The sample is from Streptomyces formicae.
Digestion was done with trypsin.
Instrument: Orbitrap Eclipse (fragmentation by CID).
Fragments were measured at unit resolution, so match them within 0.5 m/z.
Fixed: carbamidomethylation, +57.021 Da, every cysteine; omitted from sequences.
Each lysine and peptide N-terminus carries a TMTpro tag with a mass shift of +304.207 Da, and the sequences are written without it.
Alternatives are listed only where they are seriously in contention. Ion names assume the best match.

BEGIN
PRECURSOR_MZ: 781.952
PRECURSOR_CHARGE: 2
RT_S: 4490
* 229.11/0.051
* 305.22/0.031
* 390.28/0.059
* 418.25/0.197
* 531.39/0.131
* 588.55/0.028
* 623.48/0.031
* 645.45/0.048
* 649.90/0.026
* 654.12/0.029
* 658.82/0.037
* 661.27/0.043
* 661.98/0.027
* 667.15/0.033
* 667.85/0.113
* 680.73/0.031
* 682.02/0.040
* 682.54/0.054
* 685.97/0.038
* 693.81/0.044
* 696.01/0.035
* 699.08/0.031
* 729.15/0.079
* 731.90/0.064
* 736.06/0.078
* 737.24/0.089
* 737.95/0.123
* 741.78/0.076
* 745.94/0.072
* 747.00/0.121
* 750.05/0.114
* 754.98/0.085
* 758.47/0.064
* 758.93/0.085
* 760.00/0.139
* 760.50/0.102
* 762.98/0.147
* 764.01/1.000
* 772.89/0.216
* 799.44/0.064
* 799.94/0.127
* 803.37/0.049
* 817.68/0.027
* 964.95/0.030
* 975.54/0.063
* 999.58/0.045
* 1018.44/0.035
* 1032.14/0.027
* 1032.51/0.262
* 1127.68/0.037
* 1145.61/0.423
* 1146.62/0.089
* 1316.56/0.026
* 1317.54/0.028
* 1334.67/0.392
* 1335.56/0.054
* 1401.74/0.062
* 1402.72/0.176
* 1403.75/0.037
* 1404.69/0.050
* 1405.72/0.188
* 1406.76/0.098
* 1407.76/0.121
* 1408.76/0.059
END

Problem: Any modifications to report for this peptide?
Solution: None to report.

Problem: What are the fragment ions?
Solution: y8 760.50, y11 975.54, y12 1032.51, y13 1145.61, b1 418.25, b2 531.39, b4 645.45, b6 803.37, b8 999.58, a1 390.28, precursor-H2O++ 772.89, y13 M+1 1146.62

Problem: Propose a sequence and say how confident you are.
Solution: IIGGGTPVGAFGGR, probability 99%